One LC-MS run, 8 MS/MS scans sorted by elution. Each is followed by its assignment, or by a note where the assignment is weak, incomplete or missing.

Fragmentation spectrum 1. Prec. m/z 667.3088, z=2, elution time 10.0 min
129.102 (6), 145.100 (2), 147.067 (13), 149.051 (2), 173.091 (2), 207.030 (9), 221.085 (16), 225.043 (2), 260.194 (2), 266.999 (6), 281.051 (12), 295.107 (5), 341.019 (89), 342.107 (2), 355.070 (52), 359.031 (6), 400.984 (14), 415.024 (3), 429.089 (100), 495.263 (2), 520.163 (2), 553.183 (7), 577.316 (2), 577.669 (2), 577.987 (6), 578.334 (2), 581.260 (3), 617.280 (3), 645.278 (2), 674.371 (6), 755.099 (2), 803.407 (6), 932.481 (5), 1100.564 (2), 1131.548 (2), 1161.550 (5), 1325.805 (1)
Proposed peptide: TANDEEPTSEKL
Confidence in the match: 90%
Ion assignments:
674.371	y6
803.407	y7
581.260	y10++
145.100	a2
173.091	b2
260.194	y2
577.316	y5

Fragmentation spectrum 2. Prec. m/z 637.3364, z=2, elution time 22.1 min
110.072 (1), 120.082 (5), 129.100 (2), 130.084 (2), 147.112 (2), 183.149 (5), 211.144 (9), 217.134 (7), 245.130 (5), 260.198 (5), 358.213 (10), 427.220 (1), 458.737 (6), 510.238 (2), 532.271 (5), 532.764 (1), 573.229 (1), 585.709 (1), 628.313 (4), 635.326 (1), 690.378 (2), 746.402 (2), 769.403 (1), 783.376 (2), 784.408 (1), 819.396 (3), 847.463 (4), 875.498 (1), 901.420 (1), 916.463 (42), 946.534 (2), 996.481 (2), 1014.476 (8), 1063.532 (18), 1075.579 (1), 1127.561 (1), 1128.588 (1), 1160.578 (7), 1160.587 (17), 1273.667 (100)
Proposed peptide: IPFPEAETELK
Confidence in the match: 99%
Ion assignments:
1273.667	prec
916.463	y8
1063.532	y9
1160.587	y10
358.213	b3
211.144	b2
1014.476	b9
217.134	int. PF-CO
458.737	y8++
532.271	y9++
245.130	int. PF
183.149	a2
260.198	y2
120.082	imm. F
130.084	y1-NH3
147.112	y1
996.481	b9-H2O
1127.561	b10

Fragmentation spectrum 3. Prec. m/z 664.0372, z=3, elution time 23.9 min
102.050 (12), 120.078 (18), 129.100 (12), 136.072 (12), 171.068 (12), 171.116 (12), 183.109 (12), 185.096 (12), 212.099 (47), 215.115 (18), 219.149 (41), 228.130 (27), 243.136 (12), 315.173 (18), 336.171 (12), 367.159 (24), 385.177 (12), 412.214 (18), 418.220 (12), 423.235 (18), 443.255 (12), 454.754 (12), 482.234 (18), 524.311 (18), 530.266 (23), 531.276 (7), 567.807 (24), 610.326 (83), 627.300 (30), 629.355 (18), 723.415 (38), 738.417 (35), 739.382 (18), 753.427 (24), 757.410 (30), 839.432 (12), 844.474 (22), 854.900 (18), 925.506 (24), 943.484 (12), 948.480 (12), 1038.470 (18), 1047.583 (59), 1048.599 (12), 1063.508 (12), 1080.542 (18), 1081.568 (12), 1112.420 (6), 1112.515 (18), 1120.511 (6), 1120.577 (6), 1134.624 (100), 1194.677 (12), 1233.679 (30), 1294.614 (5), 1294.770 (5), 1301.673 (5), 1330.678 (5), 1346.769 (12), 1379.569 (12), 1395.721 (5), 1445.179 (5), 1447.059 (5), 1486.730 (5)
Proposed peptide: QVSSLEIVSPNILPTHQK
Confidence in the match: 90%
Ion assignments:
1134.624	y10
610.326	y5
1047.583	y9
723.415	y6
738.417	y13++
627.300	b6-NH3
757.410	b7
1233.679	y11
228.130	b2
567.807	y10++
925.506	b9-H2O
412.214	int. SPNI
524.311	y9++
739.382	b7-H2O
839.432	b8-NH3
129.100	y1-H2O
385.177	b4-NH3
943.484	b9
1346.769	y12

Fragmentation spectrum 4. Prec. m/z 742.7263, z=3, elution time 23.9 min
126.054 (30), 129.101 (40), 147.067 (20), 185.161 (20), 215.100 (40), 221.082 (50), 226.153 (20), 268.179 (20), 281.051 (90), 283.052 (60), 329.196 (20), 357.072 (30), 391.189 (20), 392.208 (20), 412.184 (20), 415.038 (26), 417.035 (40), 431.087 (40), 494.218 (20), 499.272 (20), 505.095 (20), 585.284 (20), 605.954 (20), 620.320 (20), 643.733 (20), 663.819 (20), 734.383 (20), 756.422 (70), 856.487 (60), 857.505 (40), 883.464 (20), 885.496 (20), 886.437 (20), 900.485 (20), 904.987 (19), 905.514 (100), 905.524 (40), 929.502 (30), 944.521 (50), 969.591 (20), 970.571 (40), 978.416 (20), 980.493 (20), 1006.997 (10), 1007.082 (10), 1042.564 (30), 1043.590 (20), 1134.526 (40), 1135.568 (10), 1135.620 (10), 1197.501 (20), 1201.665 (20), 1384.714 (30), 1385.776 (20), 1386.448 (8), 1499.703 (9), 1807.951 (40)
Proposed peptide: VDGFPTPKPETITSPLQAAEK
Confidence in the match: 90%
Ion assignments:
756.422	y7
944.521	y9
129.101	y1-H2O
215.100	b2
1807.951	y17
1384.714	y13
585.284	b11++
904.987	b17++

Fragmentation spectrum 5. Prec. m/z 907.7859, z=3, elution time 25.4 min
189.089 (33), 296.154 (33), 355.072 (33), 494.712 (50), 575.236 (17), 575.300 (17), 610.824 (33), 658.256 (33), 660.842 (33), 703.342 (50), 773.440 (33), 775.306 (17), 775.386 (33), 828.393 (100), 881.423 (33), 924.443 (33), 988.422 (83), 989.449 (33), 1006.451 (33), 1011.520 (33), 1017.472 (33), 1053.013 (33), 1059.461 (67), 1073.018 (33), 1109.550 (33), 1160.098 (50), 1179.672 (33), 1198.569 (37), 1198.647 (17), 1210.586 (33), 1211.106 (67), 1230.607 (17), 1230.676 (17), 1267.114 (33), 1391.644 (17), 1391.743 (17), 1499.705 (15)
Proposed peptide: STITTIAWHPNDVLLAC(cam)GSTDGHVR
Confidence in the match: 90%
Ion assignments:
828.393	y8
988.422	y9
1059.461	y10
494.712	y9++
1011.520	b9
189.089	b2
924.443	y17++
1017.472	y18++
1053.013	y19++
1109.550	y20++
1210.586	y22++
1267.114	y23++
1499.705	y14

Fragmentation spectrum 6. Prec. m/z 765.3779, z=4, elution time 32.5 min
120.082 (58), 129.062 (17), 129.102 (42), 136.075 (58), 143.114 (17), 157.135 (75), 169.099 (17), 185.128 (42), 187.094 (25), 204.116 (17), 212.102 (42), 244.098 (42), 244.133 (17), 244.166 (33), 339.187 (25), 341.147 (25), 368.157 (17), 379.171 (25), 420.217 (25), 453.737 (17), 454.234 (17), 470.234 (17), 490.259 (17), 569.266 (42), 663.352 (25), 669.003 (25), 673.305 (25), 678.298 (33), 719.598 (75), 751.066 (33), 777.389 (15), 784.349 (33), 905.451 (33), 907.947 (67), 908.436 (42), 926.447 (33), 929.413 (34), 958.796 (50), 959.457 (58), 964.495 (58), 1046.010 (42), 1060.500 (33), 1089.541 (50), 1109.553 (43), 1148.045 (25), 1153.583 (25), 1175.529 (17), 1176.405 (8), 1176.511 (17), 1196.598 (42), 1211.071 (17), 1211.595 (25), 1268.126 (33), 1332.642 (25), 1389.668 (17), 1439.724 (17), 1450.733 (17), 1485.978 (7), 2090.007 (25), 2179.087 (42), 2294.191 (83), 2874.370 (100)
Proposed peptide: AIPNELDQSYLDFLDKSGFKVEESEGK
Confidence in the match: 99%
Ion assignments:
2874.370	y25
157.135	a2
907.947	y16++
120.082	imm. F
136.075	imm. Y
964.495	y17++
958.796	y25+++
1089.541	y19++
1109.553	y10
129.102	y1-H2O
185.128	b2
1046.010	y18++
1196.598	y11
678.298	y6
905.451	y8
926.447	y24+++
341.147	int. PNE
420.217	y4
1153.583	y20++
454.234	int. IPNE
1211.071	y21++
1439.724	y13

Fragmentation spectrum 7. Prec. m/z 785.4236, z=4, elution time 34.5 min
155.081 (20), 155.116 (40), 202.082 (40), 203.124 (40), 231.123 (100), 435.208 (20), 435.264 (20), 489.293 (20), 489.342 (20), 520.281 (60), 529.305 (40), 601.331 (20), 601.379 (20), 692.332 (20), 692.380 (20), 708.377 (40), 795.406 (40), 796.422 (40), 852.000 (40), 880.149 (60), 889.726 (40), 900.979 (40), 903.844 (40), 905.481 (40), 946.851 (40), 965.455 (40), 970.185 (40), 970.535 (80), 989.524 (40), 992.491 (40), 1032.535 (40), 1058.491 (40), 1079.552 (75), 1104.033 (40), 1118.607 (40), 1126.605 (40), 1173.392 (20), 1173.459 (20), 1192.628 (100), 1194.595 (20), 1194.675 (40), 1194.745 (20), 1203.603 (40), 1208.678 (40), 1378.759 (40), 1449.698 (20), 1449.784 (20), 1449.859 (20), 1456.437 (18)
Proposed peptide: VMAEAPNPRPLLEASLASVISSSEAETLKK
Confidence in the match: 60%
Ion assignments:
1192.628	y11
1079.552	y10
203.124	a2
905.481	y8
970.185	y28+++
1378.759	y13
489.342	y4
1449.784	y14

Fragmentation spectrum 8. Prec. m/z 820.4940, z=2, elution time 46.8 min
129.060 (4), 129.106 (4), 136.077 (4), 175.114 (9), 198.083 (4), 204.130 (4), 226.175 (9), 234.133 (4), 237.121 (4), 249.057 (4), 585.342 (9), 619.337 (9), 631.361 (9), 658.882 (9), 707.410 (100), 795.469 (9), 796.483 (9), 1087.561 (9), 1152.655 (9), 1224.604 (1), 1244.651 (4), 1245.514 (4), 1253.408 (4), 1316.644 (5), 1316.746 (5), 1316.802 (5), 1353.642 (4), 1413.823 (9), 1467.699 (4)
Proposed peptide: ILPPGVAFLIPFLDK
Confidence in the match: 90%
Ion assignments:
707.410	y13++
619.337	y5
658.882	y12++
795.469	b8
1413.823	y13
1316.746	y12

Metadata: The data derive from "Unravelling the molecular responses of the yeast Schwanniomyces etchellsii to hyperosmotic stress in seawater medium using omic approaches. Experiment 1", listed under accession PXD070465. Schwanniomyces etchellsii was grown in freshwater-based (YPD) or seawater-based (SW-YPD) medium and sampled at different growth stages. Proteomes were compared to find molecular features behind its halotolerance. Recorded for this sample: organism: Schwanniomyces etchellsii; strain: CECT 11406; material: yeast cells. The sample was digested using trypsin. Spectra were acquired on TripleTOF 6600+.